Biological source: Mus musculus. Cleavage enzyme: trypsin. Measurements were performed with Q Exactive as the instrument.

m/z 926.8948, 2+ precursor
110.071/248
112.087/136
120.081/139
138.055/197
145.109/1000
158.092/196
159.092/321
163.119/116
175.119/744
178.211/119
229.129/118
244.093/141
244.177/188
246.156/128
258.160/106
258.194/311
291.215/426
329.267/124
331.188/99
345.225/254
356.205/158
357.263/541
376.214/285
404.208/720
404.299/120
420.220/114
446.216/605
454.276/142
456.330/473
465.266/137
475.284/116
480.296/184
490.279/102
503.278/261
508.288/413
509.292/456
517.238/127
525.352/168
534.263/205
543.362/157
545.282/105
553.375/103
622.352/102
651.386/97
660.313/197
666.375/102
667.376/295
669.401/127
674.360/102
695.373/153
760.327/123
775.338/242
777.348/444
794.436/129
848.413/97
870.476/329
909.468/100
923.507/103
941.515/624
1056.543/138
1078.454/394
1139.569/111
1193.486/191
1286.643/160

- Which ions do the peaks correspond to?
  112.087	immonium R-NH3
145.109	tag ion
158.092	y1-NH3
159.092	immonium W
175.119	y1
229.129	y2-NH3
246.156	y2
331.188	b1
420.220	y4
446.216	b2
517.238	y5-NH3
534.263	y5
545.282	b3
660.313	b4
760.327	y7-NH3
775.338	b5
777.348	y7
1078.454	y9
1193.486	y10

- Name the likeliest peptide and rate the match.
  [iTRAQ4plex]-WDVDDWDNENSSAR, 0.99

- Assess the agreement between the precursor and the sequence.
  The theoretical value, m/z 926.8964, yields a relative error of -1.7 ppm.

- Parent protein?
  Spectrin beta chain, non-erythrocytic 1 (Sptbn1, Q62261), residues 25 to 38.

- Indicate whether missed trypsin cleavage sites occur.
  The peptide contains none.

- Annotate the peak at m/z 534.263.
  The peak at m/z 534.263 is y5: the last 5 residues (NSSAR), charge 1+.